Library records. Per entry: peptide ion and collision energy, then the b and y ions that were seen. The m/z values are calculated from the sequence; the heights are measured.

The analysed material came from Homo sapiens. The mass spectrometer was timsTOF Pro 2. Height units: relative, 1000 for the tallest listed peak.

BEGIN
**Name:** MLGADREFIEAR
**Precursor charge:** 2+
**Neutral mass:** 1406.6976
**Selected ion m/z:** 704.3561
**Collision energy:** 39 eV
Mass | Intensity | Ion
488.217 | 1000 | b5
764.394 | 654 | y6
920.429 | 846 | b8
1033.514 | 744 | b9
1162.556 | 308 | b10
END

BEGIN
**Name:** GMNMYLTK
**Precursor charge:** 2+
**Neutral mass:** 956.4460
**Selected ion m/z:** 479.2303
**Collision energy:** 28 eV
Mass | Intensity | Ion
248.160 | 288 | y2
303.112 | 310 | b3
361.245 | 320 | y3
434.153 | 160 | b4
524.308 | 865 | y4
655.348 | 235 | y5
710.300 | 374 | b6
769.391 | 1000 | y6
811.348 | 196 | b7
END

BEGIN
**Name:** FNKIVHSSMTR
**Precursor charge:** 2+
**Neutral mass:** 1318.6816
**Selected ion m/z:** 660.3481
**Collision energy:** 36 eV
Mass | Intensity | Ion
262.119 | 1000 | b2
407.207 | 500 | y3
581.271 | 682 | y5
602.366 | 659 | b5
718.330 | 466 | y6
817.398 | 511 | y7
826.457 | 455 | b7
930.483 | 102 | y8
END

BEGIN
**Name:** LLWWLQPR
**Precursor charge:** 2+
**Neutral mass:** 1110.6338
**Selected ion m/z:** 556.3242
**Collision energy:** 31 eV
Mass | Intensity | Ion
413.255 | 573 | b3
513.314 | 1000 | y4
599.334 | 540 | b4
699.394 | 1000 | y5
840.477 | 686 | b6
885.473 | 438 | y6
998.557 | 629 | y7
END

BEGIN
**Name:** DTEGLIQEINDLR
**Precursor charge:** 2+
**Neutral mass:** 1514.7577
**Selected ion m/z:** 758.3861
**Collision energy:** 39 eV
Mass | Intensity | Ion
288.203 | 610 | y2
403.146 | 327 | b4
403.230 | 226 | y3
516.230 | 377 | b5
517.273 | 805 | y4
629.314 | 245 | b6
630.357 | 654 | y5
757.373 | 239 | b7
759.400 | 805 | y6
886.415 | 126 | b8
887.458 | 836 | y7
999.499 | 264 | b9
1000.542 | 1000 | y8
1113.542 | 126 | b10
1113.626 | 409 | y9
1170.648 | 308 | y10
1299.690 | 57 | y11
END

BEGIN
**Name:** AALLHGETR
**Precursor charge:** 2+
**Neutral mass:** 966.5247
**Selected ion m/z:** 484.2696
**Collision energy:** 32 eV
Mass | Intensity | Ion
256.166 | 662 | b3
276.167 | 428 | y2
405.209 | 672 | y3
462.231 | 289 | y4
506.309 | 353 | b5
563.330 | 244 | b6
599.290 | 1000 | y5
692.373 | 383 | b7
712.374 | 990 | y6
825.458 | 308 | y7
896.495 | 229 | y8
END

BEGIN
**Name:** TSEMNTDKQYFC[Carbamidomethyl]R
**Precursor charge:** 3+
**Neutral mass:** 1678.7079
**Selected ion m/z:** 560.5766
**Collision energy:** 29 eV
Mass | Intensity | Ion
482.218 | 500 | y3
616.280 | 806 | y9^2
645.281 | 306 | y4
681.800 | 510 | y10^2
746.321 | 1000 | y11^2
773.340 | 786 | y5
789.837 | 949 | y12^2
901.435 | 633 | y6
1016.462 | 316 | y7
1117.510 | 204 | y8
END

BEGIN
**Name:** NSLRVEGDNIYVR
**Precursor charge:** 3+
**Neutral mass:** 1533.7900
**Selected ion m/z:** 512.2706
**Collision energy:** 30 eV
Mass | Intensity | Ion
274.187 | 260 | y2
315.166 | 104 | b3
436.217 | 192 | b8^2
437.251 | 1000 | y3
471.267 | 181 | b4
483.238 | 71 | y8^2
550.335 | 159 | y4
570.336 | 167 | b5
610.823 | 238 | y10^2
664.378 | 280 | y5
667.365 | 277 | y11^2
699.378 | 164 | b6
710.881 | 392 | y12^2
756.400 | 173 | b7
779.405 | 181 | y6
836.426 | 216 | y7
871.427 | 208 | b8
965.469 | 219 | y8
985.470 | 381 | b9
1064.537 | 129 | y9
1098.554 | 137 | b10
END